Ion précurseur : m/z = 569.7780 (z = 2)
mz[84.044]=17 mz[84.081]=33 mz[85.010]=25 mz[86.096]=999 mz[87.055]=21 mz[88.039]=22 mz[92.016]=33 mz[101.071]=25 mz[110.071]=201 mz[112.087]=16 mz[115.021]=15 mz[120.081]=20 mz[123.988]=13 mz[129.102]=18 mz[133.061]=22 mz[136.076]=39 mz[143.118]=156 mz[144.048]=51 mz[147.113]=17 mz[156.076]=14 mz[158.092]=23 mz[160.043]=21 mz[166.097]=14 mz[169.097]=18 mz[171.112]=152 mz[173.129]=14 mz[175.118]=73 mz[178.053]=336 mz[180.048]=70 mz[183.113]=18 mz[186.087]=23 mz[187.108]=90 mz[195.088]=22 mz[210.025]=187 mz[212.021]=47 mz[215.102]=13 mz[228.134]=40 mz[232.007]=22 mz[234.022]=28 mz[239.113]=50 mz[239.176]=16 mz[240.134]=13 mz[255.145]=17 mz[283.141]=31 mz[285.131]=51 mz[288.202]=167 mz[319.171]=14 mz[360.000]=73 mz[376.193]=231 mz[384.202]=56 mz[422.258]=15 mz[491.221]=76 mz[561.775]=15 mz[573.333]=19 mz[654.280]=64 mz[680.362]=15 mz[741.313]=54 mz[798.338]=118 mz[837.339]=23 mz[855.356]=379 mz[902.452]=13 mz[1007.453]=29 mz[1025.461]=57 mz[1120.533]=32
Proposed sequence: IGIGGSYDGSGR, very strong
Monoisotopic mass: 1137.5415 Da
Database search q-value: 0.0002
Organism: Mus musculus
Termini: one end was not made by the enzyme
Peak annotations: L/I immonium at 86.096 | y9 at 855.356 | y4 at 376.193 | a2 at 143.118 | b2 at 171.112 | y8 at 798.338 | y5 at 491.221 | y1 at 175.118 | y6 at 654.280 | y11 at 1025.461 | y7 at 741.313 | internal GIG at 228.134 | Y immonium at 136.076 | y11-H2O at 1007.453 | y1-NH3 at 158.092 | y9-H2O at 837.339 | D immonium at 88.039 | R-NH3 immonium at 112.087 | y3 at 319.171

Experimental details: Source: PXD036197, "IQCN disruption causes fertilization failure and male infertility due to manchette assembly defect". Source species: Mus musculus. Sample conditions: strain: C57BL/6J; material: testis; time: 8 weeks of age; extract: calmodulin immunoprecipitation eluate. The protease used was trypsin. Mass spectrometer used: Q Exactive HF. Peaks come from MaxQuant's processed lists, in which most multiply charged fragments are given as 1+.